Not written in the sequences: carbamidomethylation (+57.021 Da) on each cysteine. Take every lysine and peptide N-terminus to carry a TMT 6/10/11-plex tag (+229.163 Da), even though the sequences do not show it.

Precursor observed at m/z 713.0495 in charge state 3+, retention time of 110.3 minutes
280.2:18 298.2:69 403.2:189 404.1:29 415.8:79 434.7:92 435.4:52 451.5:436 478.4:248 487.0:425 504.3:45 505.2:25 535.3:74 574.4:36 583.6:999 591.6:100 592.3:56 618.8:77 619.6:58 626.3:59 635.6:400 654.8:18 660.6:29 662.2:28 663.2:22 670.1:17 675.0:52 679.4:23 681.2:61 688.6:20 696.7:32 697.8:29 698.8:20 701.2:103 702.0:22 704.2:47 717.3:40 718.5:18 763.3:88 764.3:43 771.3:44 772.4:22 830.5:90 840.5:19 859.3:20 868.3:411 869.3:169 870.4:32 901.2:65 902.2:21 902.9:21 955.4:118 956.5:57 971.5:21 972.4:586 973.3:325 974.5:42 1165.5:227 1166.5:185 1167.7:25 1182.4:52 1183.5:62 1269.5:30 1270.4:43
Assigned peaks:
| m/z | ion |
|---|---|
| 403.2 | y3 +PMR |
| 504.3 | y4 +T |
| 771.3 | y7 +GPL |
| 868.3 | y8 +P |
| 434.7 | y8^2+ |
| 955.4 | y9 +S |
| 478.4 | y9^2+ |
| 1165.5 | y11 +PI |
| 583.6 | y11^2+ |
| 618.8 | y12^2+ +A |
| 717.3 | b4 |
| 830.5 | b5 +L |
| 901.2 | b6 +A |
| 451.5 | b6^2+ |
| 972.4 | b7 +A |
| 1182.4 | b9 +PI |
| 591.6 | b9^2+ |
| 1269.5 | b10 +S |
| 635.6 | b10^2+ |
| 626.3 | b10-H2O^2+ |
| 487.0 | b7^2+ or y4-NH3 |
| 404.1 | y3 13C |
| 718.5 | b4 13C |
| 772.4 | y7 13C |
| 869.3 | y8 13C |
| 902.2 | b6 13C |
| 956.5 | y9 13C |
| 973.3 | b7 13C |
| 1166.5 | y11 13C |
Best candidate: DEWGLAAPISPGPLTPMR (very strong)
Molecular formula: C94[13C]4H154N23[15N]O27S
Cleavages seen: 9 of 17
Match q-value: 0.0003
Protein: Microtubule-associated protein 2 (Map2, P20357)
Protein positions: 274-291
Protein's organism: Mus musculus
Neutral mass: 2136.127 Da

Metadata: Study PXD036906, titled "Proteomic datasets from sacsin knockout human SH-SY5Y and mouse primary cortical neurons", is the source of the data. The sample originates from Mus musculus. Proteins were digested with trypsin. The experiment used CID for fragmentation. Fragments were measured at unit resolution, so match them within 0.5 m/z.